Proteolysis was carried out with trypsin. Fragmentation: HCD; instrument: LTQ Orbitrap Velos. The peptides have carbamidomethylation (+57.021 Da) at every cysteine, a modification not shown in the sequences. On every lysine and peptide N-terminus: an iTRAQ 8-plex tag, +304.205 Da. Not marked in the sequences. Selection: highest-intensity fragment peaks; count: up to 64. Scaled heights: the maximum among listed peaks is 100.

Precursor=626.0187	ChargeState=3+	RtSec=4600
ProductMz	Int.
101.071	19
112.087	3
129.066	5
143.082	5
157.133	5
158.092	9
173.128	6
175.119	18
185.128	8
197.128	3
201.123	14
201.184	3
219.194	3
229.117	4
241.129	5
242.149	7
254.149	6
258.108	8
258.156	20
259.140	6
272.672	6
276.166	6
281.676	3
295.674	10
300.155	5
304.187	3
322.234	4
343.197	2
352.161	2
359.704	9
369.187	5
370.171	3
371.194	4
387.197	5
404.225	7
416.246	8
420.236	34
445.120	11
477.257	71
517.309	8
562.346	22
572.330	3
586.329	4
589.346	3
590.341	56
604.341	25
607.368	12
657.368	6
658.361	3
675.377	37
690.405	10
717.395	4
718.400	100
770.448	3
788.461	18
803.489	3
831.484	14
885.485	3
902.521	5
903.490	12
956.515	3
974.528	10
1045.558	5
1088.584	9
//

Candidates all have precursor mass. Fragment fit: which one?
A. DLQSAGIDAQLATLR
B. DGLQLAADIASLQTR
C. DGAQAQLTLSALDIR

DGLQLAADIASLQTR, candidate B. Series b and y, matched ions: 2 for A, 17 for B and 3 for C.

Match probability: 0.99
Fragment matches:
- b4, 718.400
- b2, 477.257
- b3, 590.341
- y6, 675.377
- b1, 420.236
- y5, 604.341
- a3, 562.346
- y2-H2O, 258.156
- imm Q, 101.071
- y7, 788.461
- y1, 175.119
- b5, 831.484
- internal-SL, 201.123
- y8, 903.490
- a4, 690.405
- y9, 974.528
- b8, 1088.584
- y1-NH3, 158.092
- internal-AAD, 258.108
- internal-LA, 185.128
- y4, 517.309
- internal-LQ, 242.149
- y3, 404.225
- y6-H2O, 657.368
- y2, 276.166
- internal-SL-CO, 173.128
- y2-NH3, 259.140
- internal-LA-CO, 157.133
- b6, 902.521
- y10, 1045.558
- y3-NH3, 387.197
- internal-ADI, 300.155
- internal-AA, 143.082
- internal-LAAD, 371.194
- y5-H2O, 586.329
- internal-DI, 229.117
- y6-H2O 13C, 658.361
- b6-NH3, 885.485
- b3-H2O, 572.330
- imm R-NH3, 112.087
- y7-H2O, 770.448
- a5, 803.489
- internal-LQT, 343.197